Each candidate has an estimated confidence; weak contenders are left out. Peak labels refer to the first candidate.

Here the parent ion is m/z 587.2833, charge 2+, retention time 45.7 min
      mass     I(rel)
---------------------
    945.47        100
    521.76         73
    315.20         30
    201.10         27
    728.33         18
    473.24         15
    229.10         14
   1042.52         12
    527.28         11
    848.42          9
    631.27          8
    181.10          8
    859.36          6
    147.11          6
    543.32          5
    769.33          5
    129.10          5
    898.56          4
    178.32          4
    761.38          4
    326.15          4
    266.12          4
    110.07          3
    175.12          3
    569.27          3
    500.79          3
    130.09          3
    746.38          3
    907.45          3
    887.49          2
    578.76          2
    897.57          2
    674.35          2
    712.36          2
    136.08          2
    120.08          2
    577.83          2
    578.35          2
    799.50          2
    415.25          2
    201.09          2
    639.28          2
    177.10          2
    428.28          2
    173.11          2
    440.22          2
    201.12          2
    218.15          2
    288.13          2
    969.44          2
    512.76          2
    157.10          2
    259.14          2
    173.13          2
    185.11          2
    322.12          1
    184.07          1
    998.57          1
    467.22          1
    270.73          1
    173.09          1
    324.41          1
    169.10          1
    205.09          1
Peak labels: 147.11 y1, 218.15 y2, 315.20 y3, 527.28 y5, 674.35 y6, 761.38 y7, 848.42 y8, 945.47 y9, 473.24 y9^2+, 1042.52 y10, 521.76 y10^2+, 229.10 b2, 326.15 b3, 859.36 b8, 129.10 y1-H2O, 130.09 y1-NH3, 201.12 y2-NH3, 512.76 y10-H2O^2+, 201.10 a2, 578.76 precursor-NH3^2+, 169.10 int(PA), 631.27 int(PSSFPD), 120.08 imm(F)
ID: MPPSSFPDPAK
How sure: 99%
Molecular formula: C53H80N12O16S | Share of listed intensity explained: 74% | Backbone bonds with an ion: 9 of 10 | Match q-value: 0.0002 | Order not fixed by the main ion series: P7-D8

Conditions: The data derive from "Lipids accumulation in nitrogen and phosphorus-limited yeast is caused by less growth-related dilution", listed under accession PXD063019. Organisms in this study: Yarrowia lipolytica and Rhodotorula toruloides. Conditions of this sample: strain: IFO0880; material: cells; method: label-free data-dependent acquisition, Orbitrap Fusion Lumos. The protease used was trypsin. How were the ions fragmented? By HCD.